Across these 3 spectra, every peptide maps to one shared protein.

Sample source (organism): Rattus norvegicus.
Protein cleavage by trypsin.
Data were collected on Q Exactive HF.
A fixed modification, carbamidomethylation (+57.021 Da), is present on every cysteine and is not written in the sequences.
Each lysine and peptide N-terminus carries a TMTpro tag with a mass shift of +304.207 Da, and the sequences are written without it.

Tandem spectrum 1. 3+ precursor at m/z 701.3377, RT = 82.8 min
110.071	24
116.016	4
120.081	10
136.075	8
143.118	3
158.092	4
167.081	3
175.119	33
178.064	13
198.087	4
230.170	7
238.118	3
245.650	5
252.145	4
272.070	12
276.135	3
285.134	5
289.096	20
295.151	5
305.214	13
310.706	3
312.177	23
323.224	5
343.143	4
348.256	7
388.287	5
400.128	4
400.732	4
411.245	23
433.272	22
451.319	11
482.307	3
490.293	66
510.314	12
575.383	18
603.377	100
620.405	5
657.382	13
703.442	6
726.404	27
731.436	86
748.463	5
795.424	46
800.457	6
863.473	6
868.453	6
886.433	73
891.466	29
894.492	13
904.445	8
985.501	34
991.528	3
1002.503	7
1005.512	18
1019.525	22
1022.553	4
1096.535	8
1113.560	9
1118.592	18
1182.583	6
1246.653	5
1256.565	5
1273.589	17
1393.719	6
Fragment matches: 603.377 = b3, 731.436 = b4, 886.433 = y7-H3PO4, 490.293 = b2, 985.501 = y8-H3PO4, 175.119 = y1, 891.466 = b5, 726.404 = y6-H3PO4, 110.071 = H immonium, 312.177 = y2, 411.245 = y3, 433.272 = b1, 1019.525 = b6, 289.096 = internal-QC, 575.383 = a3, 1118.592 = b7, 1273.589 = y10-H3PO4, 305.214 = whole tag, 657.382 = y5, 510.314 = y4, 120.081 = F immonium, 1113.560 = y9-H3PO4, 1002.503 = b6-NH3, 703.442 = a4, 863.473 = a5, 295.151 = y2-NH3, 158.092 = y1-NH3, 991.528 = a6
Candidate: QGLQCQVCS(ph)FVVHR - 0.99

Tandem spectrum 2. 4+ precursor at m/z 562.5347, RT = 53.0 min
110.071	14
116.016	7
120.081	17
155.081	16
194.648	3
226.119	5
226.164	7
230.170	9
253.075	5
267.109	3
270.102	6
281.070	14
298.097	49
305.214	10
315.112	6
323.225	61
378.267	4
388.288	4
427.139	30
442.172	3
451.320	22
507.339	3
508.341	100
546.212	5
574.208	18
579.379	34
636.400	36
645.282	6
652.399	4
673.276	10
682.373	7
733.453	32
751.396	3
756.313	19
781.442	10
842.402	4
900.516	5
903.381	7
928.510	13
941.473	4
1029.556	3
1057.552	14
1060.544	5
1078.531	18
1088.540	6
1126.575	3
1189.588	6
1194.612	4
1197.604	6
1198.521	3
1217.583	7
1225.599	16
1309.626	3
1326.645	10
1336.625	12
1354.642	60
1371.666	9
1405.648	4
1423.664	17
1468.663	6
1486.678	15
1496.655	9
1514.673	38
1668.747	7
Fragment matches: 508.341 = y2, 1354.642 = b8, 1514.673 = b9, 636.400 = y4, 579.379 = y3, 733.453 = y5, 451.320 = y1, 1078.531 = b6, 120.081 = F immonium, 155.081 = internal-PG, 1225.599 = b7, 1486.678 = a9, 110.071 = H immonium, 1336.625 = b8-H2O, 305.214 = whole tag, 1326.645 = a8, 1496.655 = b9-H2O, 1668.747 = b11, 226.164 = y1²⁺, 315.112 = internal-CPG, 1197.604 = a7, 226.119 = internal-PGA, 267.109 = internal-HE
Candidate: CHEFVTFECPGAGK - 0.99

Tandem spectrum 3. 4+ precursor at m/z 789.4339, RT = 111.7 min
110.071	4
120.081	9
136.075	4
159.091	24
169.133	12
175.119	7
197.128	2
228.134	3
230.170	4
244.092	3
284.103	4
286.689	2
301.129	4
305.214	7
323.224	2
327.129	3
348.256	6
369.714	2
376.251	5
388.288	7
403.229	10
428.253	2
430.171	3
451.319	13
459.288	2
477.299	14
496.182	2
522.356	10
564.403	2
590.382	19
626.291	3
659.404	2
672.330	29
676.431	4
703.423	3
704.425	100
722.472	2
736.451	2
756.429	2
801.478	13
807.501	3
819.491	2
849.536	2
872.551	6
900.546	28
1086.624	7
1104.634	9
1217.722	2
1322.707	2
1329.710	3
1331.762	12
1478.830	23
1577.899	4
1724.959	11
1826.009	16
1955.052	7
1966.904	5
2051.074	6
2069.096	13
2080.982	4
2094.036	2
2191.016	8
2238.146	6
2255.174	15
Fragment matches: 704.425 = b4, 672.330 = y6, 900.546 = b6, 159.091 = W immonium, 1478.830 = y10, 590.382 = b3, 1826.009 = y13, 2255.174 = y16, 477.299 = b2, 801.478 = b5, 2069.096 = y15, 169.133 = internal-PV-CO, 1331.762 = y9, 1724.959 = y12, 403.229 = y3, 120.081 = F immonium, 1104.634 = y7, 305.214 = whole tag, 175.119 = y1, 1086.624 = b7, 1955.052 = y14, 348.256 = a1, 872.551 = a6, 2238.146 = y16-NH3, 2051.074 = b15, 376.251 = b1, 1577.899 = y11, 301.129 = internal-WN, 676.431 = a4, 430.171 = internal-WNE, 228.134 = internal-LN, 807.501 = internal-FNLK, 1329.710 = b9, 244.092 = internal-NE, 626.291 = internal-PVWNE, 1217.722 = y8, 459.288 = b2-H2O, 197.128 = internal-PV
Candidate: ATLNPVWNETFVFNLKPGDVER - 0.99

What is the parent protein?
Protein kinase C gamma type (Prkcg, P63319).

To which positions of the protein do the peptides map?
QGLQCQVCSFVVHR (62-75), CHEFVTFECPGAGK (77-90), ATLNPVWNETFVFNLKPGDVER (217-238).

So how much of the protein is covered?
7% of the sequence (50 out of 697 residues).